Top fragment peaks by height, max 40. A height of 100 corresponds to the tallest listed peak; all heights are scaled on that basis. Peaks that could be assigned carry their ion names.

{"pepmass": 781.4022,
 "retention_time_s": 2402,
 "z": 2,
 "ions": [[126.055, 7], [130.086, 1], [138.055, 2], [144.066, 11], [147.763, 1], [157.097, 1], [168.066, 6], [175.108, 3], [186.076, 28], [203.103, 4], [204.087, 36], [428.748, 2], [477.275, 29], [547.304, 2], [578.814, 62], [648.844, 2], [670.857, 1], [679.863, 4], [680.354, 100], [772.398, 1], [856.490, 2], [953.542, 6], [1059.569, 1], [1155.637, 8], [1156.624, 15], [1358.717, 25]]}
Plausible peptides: no confident match

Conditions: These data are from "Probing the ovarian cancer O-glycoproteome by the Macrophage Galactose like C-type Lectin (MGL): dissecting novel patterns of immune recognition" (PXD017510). The sample material stems from Homo sapiens. Sample details: strain: OVCAR-3; material: secretome (conditioned culture medium); genotype: COSMC knockout (SimpleCell); medium: RPMI 1640 with 10% fetal calf serum; health: ovarian cancer; extract: VVA lectin weak affinity chromatography Tn-glycopeptide enrichment. The peptides result from digestion with trypsin. Data were collected with HCD fragmentation on Orbitrap Fusion.